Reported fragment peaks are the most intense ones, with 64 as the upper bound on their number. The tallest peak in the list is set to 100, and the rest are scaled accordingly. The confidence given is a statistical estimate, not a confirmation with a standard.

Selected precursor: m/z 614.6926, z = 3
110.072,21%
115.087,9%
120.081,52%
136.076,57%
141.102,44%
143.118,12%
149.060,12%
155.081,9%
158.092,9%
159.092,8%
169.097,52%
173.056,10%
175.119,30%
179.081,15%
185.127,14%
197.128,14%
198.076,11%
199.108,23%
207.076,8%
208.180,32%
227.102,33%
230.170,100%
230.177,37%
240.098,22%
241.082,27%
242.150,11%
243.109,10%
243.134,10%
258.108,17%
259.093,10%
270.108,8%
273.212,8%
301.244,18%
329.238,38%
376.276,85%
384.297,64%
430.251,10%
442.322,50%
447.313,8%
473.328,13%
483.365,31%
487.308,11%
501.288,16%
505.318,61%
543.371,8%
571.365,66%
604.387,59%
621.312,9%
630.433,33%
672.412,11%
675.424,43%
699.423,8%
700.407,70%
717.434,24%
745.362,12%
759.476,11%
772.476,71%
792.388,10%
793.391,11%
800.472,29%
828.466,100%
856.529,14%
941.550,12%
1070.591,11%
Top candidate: [TMT6plex]-VIEEQLEPAVEK[TMT6plex] (99%)
Molecular formula: C77[13C]8H142N16[15N]2O26 | Theoretical neutral mass: 1841.0552 Da | Intensity explained: 62% | Bonds covered: 11 of 11 | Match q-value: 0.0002 | From protein: Leucine-rich PPR motif-containing protein, mitochondrial (LRPPRC, P42704) | Protein positions: 1225-1236 | Neutral mass: 1841.056 Da | Residues the ladder does not order: none
Fragment ions: whole tag at 230.170, b5+ at 828.466, y1+ at 376.276, y5+ at 772.476, b4+ at 700.407, b3+ at 571.365, y2+ at 505.318, y3+ at 604.387, int PA at 169.097, b2+ at 442.322, int PA-CO at 141.102, y4+ at 675.424, b1+ at 329.238, int EP at 227.102, a5+ at 800.472, int EE-H2O at 241.082, int EP-CO at 199.108, int EQ-H2O at 240.098, a1+ at 301.244, int EQ at 258.108, b6+ at 941.550, int QL at 242.150, y2-H2O+ at 487.308, a4+ at 672.412, b7+ at 1070.591, int EE at 259.093, int IE at 243.134, a3+ at 543.371

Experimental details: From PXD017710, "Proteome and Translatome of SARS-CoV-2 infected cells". The specimen is from Homo sapiens. Recorded for this sample: run type: fraction series; material: cells; fraction: 1. Digestion protease: trypsin. Measured on Q Exactive HF (HCD).